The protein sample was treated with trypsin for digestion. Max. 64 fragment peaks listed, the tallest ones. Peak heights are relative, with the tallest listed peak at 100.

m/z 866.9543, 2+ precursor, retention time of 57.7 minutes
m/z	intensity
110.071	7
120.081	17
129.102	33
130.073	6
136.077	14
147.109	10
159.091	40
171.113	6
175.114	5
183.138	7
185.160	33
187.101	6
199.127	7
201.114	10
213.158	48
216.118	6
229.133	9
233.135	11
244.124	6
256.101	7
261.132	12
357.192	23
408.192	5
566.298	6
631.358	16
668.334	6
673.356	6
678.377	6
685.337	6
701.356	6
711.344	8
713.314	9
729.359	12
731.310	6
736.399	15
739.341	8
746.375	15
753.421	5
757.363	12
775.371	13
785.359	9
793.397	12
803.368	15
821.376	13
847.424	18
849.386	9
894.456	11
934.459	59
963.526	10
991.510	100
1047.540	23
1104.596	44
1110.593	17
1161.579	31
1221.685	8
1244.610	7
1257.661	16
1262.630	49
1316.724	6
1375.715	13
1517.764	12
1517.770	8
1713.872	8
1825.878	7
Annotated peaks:
566.298  y5
736.399  y7
963.526  y9
1110.593  y10
1257.661  y11
1517.770  y13
129.102  y1-H2O
120.081  immonium F
136.077  immonium Y
Putative IDs:
* KSPYFFNLGLFNTGK (fairly confident, 90%)
Modifications: none
Elemental formula: C84H121N19O21
Mass error: -2.5 ppm
Share of listed intensity explained: 14%
Bond coverage: 6 of 14
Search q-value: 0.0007
Observed mass: 1731.894 Da
Order not fixed by the main ion series: K1-S2, P3-Y4, N7-L8, G9-L10, F11-K15
Further peaks fit a co-eluting peptide: LGWLTNLSTDTGANLR (2+), giving b2 171.113, b3 357.192, y7 746.375, y8 847.424, y9 934.459, y10 1047.540, y11 1161.579, y12 1262.630, y13 1375.715